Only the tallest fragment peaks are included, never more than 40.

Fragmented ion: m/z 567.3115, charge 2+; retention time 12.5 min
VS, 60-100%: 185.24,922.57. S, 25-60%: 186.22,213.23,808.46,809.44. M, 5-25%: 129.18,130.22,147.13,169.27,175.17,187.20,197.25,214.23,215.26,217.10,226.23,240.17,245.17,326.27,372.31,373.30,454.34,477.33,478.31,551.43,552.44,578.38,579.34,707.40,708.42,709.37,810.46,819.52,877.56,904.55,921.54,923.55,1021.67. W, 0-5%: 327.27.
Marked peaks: 175.17: y1 | 477.33: y4 | 578.38: y5 | 707.40: y6 | 808.46: y7 | 921.54: y8 | 213.23: b2 | 326.27: b3 | 245.17: y2-NH3 | 372.31: y3-H2O | 904.55: y8-NH3 | 185.24: a2
Peptide: LVLTETSQSR
Probability: 99%
Mods: none
Monoisotopic mass: 1132.6088 Da
Intensity explained: 42%
Bonds covered: 6 of 9
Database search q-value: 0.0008
Protein: Chitinase-like protein EN03 isoform X1 (LOC413324, A0A7M7IRR6)
Termini: one end was not made by the enzyme
Order not shown by the fragments: L1-V2, S7-S9

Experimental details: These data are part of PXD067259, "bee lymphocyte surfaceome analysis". organism=Apis mellifera. Conditions of this sample: material: hemocytes; extract: cell-surface tryptic shaving peptides. Proteins were digested with trypsin. Spectra were acquired by HCD fragmentation; the instrument was Orbitrap Exploris 240. The fragment scans are low resolution (about ±0.5 m/z).